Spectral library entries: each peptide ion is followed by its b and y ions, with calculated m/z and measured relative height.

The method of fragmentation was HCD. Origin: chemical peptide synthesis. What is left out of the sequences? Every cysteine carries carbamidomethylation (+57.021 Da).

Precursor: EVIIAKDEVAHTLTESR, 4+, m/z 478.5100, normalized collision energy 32
175.12:243 (y1)|229.12:257 (b2)|262.15:584 (y2)|342.20:32 (b3)|385.23:39 (b7^2)|
391.19:186 (y3)|422.22:250 (y7^2)|436.24:29 (b12^3)|449.75:29 (b8^2)|457.74:169 (y8^2)|
462.57:371 (y12^3)|486.25:605 (y13^3)|492.24:511 (y4)|507.27:133 (y9^2)|523.95:641 (y14^3)|
561.64:291 (y15^3)|571.79:119 (y10^2)|605.33:518 (y5)|629.31:902 (y11^2)|693.35:618 (y12^2)|
706.37:812 (y6)|728.87:1000 (y13^2)|769.45:33 (b7)|785.42:137 (y14^2)|843.43:357 (y7)|
914.47:249 (y8)|1013.54:38 (y9)|1257.61:33 (y11)

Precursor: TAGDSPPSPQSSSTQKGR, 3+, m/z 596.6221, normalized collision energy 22
173.09:363 (b2)|230.11:53 (b3)|345.14:139 (b4)|432.17:185 (b5)|529.23:19 (b6)|
538.28:23 (y10^2)|630.32:125 (y12^2)|678.85:778 (y13^2)|722.36:352 (y14^2)|779.88:96 (y15^2)|
808.39:1000 (y16^2)|843.91:36 (y17^2)

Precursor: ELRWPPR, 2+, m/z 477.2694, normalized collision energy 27
175.12:151 (y1)|272.17:37 (y2)|341.69:22 (b5^2)|369.22:237 (y3)|399.24:91 (b3)|
412.75:1000 (y6^2)|555.30:163 (y4)|585.31:63 (b4)|682.37:16 (b5)|779.42:63 (b6)

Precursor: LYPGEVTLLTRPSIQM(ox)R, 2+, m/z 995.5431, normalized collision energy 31
175.12:1000 (y1)|277.15:262 (b2)|322.15:57 (y2)|450.21:63 (y3)|560.27:61 (b5)|
615.85:79 (y10^2)|659.34:126 (b6)|715.91:333 (y12^2)|747.38:422 (y6)|760.39:93 (b7)|
808.94:58 (y14^2)|857.47:712 (y15^2)|873.47:125 (b8)|986.56:747 (b9)|1243.70:360 (b11)|
1331.75:77 (y11)|1815.97:70 (b16)

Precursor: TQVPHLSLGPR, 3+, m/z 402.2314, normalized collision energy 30
175.12:54 (y1)|230.11:400 (b2)|272.17:42 (y2)|282.15:46 (b5^2)|321.70:6 (y6^2)|
329.19:219 (y3)|390.23:983 (y7^2)|438.75:1000 (b8^2)|438.76:1000 (y8^2)|442.28:237 (y4)|
488.29:129 (y9^2)|529.31:991 (y5)|552.32:10 (y10^2)|563.29:46 (b5)|642.39:852 (y6)|
779.45:348 (y7)|876.49:316 (b8)|876.51:316 (y8)

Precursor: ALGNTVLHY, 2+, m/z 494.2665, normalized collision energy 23
182.08:14 (y1)|185.13:329 (b2)|242.15:48 (b3)|319.14:57 (y2)|356.19:27 (b4)|
373.70:4 (y6^2)|402.21:14 (y7^2)|403.73:14 (b8^2)|432.22:57 (y3)|457.24:17 (b5)|
458.75:115 (y8^2)|531.29:64 (y4)|556.31:8 (b6)|632.34:84 (y5)|669.39:4 (b7)|
746.38:78 (y6)|803.40:1000 (y7)|806.45:13 (b8)|916.49:21 (y8)

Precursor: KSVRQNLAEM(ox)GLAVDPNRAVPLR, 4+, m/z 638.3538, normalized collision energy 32
175.12:230 (y1)|216.13:9 (b2)|288.20:35 (y2)|357.21:28 (b6^2)|385.26:29 (y3)|
413.75:54 (b7^2)|449.27:57 (b8^2)|461.78:1000 (y8^2)|505.28:29 (b14^3)|513.79:63 (b9^2)|
519.30:32 (y9^2)|568.83:60 (y10^2)|587.31:60 (b10^2)|604.35:194 (y11^2)|615.82:34 (b11^2)|
660.89:51 (y12^2)|672.36:35 (b12^2)|689.40:246 (y13^2)|707.88:22 (b13^2)|713.41:38 (b6)|
757.41:21 (b14^2)|762.92:74 (y14^2)|808.10:52 (y22^3)|814.92:48 (b15^2)|827.44:53 (y15^2)|
862.96:25 (y16^2)|863.45:36 (b16^2)|897.53:32 (b8)|1026.57:26 (b9)